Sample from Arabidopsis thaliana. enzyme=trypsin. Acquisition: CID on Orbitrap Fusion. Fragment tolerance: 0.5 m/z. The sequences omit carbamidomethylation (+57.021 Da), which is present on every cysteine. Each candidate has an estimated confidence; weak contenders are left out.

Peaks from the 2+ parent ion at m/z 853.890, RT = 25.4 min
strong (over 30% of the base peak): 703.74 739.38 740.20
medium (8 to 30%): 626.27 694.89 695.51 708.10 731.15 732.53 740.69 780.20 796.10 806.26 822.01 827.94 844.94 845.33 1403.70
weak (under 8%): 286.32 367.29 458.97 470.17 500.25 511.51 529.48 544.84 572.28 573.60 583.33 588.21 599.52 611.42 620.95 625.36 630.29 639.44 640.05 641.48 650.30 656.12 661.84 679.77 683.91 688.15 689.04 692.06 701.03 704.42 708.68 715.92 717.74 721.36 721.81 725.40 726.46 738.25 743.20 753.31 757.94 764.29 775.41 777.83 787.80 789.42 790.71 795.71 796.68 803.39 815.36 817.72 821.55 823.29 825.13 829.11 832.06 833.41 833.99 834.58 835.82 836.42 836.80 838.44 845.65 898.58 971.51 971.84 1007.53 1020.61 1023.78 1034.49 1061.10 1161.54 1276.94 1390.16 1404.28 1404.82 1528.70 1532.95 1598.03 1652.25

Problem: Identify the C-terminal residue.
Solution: Arginine [R].

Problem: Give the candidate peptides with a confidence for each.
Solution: GKDEEEMRGEIEER, probability 0.98

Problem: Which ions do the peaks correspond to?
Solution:
m/z 732.53: y(6)
m/z 703.74: y(11) 2+
m/z 688.15: b(6)
m/z 1161.54: b(10)
m/z 1403.70: b(12)
m/z 694.89: y(11)-H2O 2+
m/z 844.94: p-H2O 2+